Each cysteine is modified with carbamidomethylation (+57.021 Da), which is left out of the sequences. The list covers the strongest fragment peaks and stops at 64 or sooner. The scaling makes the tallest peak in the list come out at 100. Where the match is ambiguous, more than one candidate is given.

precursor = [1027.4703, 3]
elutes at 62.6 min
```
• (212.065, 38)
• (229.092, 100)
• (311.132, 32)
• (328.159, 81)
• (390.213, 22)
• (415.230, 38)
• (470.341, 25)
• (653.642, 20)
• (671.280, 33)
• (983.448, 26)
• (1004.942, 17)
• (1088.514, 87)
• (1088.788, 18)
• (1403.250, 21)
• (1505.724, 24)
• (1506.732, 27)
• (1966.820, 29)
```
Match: NNVCFGGGVPIGGACNSFAAGTATNRN[Deamidated]PGNK (confidence 0.30); or NNVCFGGGVPIGGACNSFAAGTATN[Deamidated]RNPGNK (confidence 0.05)
Positional isomers that this scan does not fully resolve.
Annotated peaks for the leading candidate:
```
• (212.065, 38) = b2-NH3
• (229.092, 100) = b2
• (311.132, 32) = b3-NH3
• (328.159, 81) = b3
• (390.213, 22) = n/a
• (415.230, 38) = y4
• (470.341, 25) = n/a
• (653.642, 20) = n/a
• (671.280, 33) = n/a
• (983.448, 26) = y20 2+
• (1004.942, 17) = n/a
• (1088.514, 87) = y22 2+
• (1088.788, 18) = n/a
• (1403.250, 21) = n/a
• (1505.724, 24) = n/a
• (1506.732, 27) = y15
• (1966.820, 29) = n/a
```

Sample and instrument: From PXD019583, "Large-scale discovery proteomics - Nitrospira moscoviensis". organism=Nitrospira moscoviensis. Conditions of this sample: run type: fraction series; strain: M-1; genome: NZ_CP011801.1; material: cells; medium: NOB mineral salts medium with nitrite; setting: membrane bioreactor, steady state; extract: soluble protein fraction, high pH reversed-phase fractionated; fraction: high pH fraction 8. Digest: trypsin. Acquisition was done on Q Exactive.